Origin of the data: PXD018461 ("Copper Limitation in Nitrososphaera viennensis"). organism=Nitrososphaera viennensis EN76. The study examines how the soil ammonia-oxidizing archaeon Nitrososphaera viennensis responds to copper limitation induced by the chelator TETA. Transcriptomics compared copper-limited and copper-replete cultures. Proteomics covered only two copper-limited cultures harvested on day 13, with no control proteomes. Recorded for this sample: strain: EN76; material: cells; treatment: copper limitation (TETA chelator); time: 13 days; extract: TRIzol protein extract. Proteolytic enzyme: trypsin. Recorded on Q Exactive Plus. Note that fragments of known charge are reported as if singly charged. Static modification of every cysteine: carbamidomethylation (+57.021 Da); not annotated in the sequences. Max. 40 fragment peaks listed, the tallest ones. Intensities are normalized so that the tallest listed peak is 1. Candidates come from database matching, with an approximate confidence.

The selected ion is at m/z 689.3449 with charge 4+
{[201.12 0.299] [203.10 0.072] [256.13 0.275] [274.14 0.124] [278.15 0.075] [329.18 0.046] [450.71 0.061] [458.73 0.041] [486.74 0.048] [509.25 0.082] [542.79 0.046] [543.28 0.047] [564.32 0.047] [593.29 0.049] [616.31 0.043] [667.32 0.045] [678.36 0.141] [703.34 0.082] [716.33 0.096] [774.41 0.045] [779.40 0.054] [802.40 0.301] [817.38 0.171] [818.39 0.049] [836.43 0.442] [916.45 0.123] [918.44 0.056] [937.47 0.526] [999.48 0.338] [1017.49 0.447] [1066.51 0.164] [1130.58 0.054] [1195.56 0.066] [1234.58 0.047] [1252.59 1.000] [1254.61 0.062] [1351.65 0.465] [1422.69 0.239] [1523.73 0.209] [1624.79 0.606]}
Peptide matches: {"VTSDRSGVNTLTTAVGEETGTNTGKMK": "near certain"}
Chemical formula: C111H192N34O45S
Theoretical neutral mass: 2753.3502 Da
Precursor error: +0.1 ppm
Bond coverage: 18 of 26
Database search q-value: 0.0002
Species: Nitrososphaera viennensis
Precursor neutral mass: 2753.350 Da
Ion assignments:
| m/z | ion |
|---|---|
| 201.12 | b2 |
| 203.10 | TT internal |
| 256.13 | TTA-H2O internal |
| 274.14 | TTA internal |
| 278.15 | y2 |
| 329.18 | NTL internal |
| 458.73 | b9^2+ |
| 509.25 | b10^2+ |
| 564.32 | y5 |
| 616.31 | b12^2+ |
| 667.32 | y13-H2O^2+ |
| 678.36 | y6 |
| 703.34 | b7 |
| 774.41 | a8 |
| 779.40 | y7 |
| 802.40 | b8 |
| 836.43 | y8 |
| 916.45 | b9 |
| 937.47 | y9 |
| 999.48 | b10-H2O |
| 1017.49 | b10 |
| 1066.51 | y10 |
| 1130.58 | b11 |
| 1195.56 | y11 |
| 1234.58 | y12-H2O |
| 1252.59 | y12 |
| 1351.65 | y13 |
| 1422.69 | y14 |
| 1523.73 | y15 |
| 1624.79 | y16 |